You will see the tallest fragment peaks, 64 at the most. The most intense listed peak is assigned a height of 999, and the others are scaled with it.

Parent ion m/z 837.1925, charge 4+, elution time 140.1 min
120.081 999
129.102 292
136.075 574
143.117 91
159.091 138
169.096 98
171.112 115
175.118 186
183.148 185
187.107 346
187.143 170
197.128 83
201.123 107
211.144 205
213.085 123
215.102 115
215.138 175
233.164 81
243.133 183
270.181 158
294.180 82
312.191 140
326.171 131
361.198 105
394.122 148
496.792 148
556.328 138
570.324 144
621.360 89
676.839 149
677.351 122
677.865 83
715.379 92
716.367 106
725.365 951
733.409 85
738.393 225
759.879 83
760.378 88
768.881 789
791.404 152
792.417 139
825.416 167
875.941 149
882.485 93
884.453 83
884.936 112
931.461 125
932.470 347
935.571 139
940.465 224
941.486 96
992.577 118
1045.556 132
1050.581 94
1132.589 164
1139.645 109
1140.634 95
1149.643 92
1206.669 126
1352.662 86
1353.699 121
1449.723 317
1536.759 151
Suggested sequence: DVPLTIKDPAVGFLETISPGYSIH[+57.0215]TYLWR
ID confidence: 0.90
Alternatives: none
Modifications: carbamidomethylation on H24
Chemical formula: C157H237N37O44
Mass error: -1.1 ppm
Matched intensity: 76%
Cleavages seen: 17 of 28
Source protein: Lysosomal acid glucosylceramidase (GBA1, P04062)
Stretches of unproven order: D1-V2, P3-D8, P9-A10, F13-L14, G20-Y21, T25-L27
Assigned peaks:
120.081: immonium F
136.075: immonium Y
143.117: int. AV-CO
159.091: immonium W
169.096: int. PA
171.112: int. AV
175.118: y1
183.148: int. PL-CO
187.107: a2
187.143: int. LT-CO
197.128: int. VP
201.123: int. IS
211.144: int. PL
213.085: int. DP
215.102: b2
215.138: int. LT
243.133: int. LE
294.180: int. PLT-H2O
312.191: int. PLT
361.198: y2
621.360: b6-H2O
676.839: y10^2
716.367: y11-H2O^2
725.365: y11^2
738.393: y5
759.879: y12-H2O^2
760.378: y12-H2O^2 13C
768.881: y12^2
825.416: y13^2
875.941: y14^2
882.485: b8
931.461: y15-H2O^2
932.470: y6
940.465: y15^2
1045.556: y7
1050.581: b10
1132.589: y8
1149.643: b11
1206.669: b12
1352.662: y10
1449.723: y11
1536.759: y12

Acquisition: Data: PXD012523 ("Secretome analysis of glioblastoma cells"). Sample origin: Homo sapiens. Experimental condition: strain: LN308 glioblastoma cell line; material: conditioned medium (secretome); medium: serum-free DMEM; extract: ethanol-precipitated proteins, tryptic digest. Proteins were proteolysed with trypsin. Mass spectrometer Q Exactive, fragmentation HCD.